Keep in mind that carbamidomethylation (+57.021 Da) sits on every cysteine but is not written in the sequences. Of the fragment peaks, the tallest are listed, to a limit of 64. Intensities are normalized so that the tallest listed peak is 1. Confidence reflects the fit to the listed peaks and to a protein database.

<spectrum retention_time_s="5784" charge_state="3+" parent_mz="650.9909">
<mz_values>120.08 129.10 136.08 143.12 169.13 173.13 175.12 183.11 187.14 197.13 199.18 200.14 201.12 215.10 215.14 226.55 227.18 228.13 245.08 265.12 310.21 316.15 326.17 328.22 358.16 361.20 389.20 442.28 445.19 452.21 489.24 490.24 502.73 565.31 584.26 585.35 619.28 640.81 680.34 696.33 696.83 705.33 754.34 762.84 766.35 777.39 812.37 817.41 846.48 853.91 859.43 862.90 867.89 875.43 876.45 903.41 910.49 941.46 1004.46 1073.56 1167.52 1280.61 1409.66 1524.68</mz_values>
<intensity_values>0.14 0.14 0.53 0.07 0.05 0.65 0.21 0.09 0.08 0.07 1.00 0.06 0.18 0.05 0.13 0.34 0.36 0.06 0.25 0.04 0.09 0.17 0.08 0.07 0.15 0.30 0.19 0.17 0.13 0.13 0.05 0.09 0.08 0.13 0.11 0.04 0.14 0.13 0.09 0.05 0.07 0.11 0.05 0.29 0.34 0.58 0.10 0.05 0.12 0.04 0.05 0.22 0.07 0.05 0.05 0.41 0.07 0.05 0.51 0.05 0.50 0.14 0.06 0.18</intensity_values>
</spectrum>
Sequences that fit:
1. LLTVDELYTHFEEWR	99%
Modifications: none; Molecular formula: C91H131N21O27; Calculated monoisotopic mass: 1949.9523 Da; Error: -0.7 ppm; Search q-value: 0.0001; Protein match: Glutamate--tRNA ligase (gltX, H9UC47); Location: 303-317; Measured neutral mass: 1949.951 Da
Labelled peaks: 120.08 -> imm F | 136.08 -> imm Y | 173.13 -> int. TV-CO | 175.12 -> y1 | 183.11 -> int. TV-H2O | 187.14 -> int. LT-CO | 197.13 -> int. LT-H2O | 199.18 -> a2 | 201.12 -> int. TV | 215.10 -> int. VD | 215.14 -> int. LT | 227.18 -> b2 | 245.08 -> int. DE | 265.12 -> int. YT | 310.21 -> b3-H2O | 316.15 -> int. TVD | 328.22 -> b3 | 358.16 -> int. DEL | 361.20 -> y2 | 445.19 -> int. TVDE | 452.21 -> y6 2+ | 490.24 -> y3 | 502.73 -> y7 2+ | 584.26 -> y8 2+ | 619.28 -> y4 | 640.81 -> y9 2+ | 696.33 -> y10-H2O 2+ | 696.83 -> y10-H2O 2+ isotope | 705.33 -> y10 2+ | 762.84 -> y11 2+ | 766.35 -> y5 | 812.37 -> y12 2+ | 862.90 -> y13 2+ | 903.41 -> y6 | 1004.46 -> y7 | 1167.52 -> y8 | 1280.61 -> y9 | 1409.66 -> y10 | 1524.68 -> y11

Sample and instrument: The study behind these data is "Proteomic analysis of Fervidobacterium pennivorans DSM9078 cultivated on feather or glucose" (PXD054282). Sample from Fervidobacterium pennivorans DSM 9078. Conditions of this sample: strain: DSM 9078; genome: CP003260. Proteolytic enzyme: trypsin. For these measurements the instrument was Orbitrap Exploris 480.